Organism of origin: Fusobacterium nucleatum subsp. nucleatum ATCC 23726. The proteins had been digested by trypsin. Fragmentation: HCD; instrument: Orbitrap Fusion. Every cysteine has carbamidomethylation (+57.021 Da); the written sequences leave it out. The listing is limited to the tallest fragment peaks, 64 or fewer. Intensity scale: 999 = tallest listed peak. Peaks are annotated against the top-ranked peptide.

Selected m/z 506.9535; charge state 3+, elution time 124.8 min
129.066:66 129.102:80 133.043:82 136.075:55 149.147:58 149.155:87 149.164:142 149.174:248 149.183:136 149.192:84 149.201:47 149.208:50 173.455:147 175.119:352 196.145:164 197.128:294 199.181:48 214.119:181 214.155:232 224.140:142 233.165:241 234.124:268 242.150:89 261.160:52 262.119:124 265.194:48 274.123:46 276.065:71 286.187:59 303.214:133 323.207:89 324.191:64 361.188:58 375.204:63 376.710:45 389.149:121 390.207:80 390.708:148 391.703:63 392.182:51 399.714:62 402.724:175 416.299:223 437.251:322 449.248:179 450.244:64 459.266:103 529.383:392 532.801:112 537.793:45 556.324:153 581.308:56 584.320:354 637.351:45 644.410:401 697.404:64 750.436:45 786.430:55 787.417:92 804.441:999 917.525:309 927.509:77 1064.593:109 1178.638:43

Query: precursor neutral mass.
With 1.00728 as the proton mass, (m/z − 1.00728) × 3 = 1517.839 Da.

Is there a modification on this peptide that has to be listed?
No, nothing to report.

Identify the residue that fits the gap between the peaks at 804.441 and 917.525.
A difference of 113.084 is observed; it matches leucine or isoleucine (L/I), residue mass 113.084.

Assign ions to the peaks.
[(175.119, "y1"), (303.214, "y2"), (416.299, "y3"), (529.383, "y4"), (265.194, "y4^2"), (644.410, "y5"), (804.441, "y6"), (402.724, "y6^2"), (917.525, "y7"), (459.266, "y7^2"), (1064.593, "y8"), (532.801, "y8^2"), (1178.638, "y9"), (242.150, "b2"), (286.187, "y2-NH3"), (786.430, "y6-H2O"), (787.417, "y6-NH3"), (581.308, "y9-NH3^2"), (224.140, "b2-H2O"), (323.207, "b3-H2O"), (324.191, "b3-NH3"), (437.251, "b4-H2O"), (584.320, "b5-H2O"), (697.404, "b6-H2O"), (214.155, "a2"), (214.119, "VN internal"), (233.165, "FL-CO internal"), (234.124, "NF-CO internal"), (261.160, "FL internal"), (262.119, "NF internal"), (274.123, "LC internal"), (276.065, "CD internal"), (361.188, "VNF internal"), (375.204, "NFL internal"), (389.149, "LCD internal"), (133.043, "C(cam) immonium")]

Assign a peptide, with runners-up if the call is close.
QLVNFLCDLLKR [99%]

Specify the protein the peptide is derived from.
Glycoprotein (HMPREF0397_0485, D5RBA0), residues 61 to 72.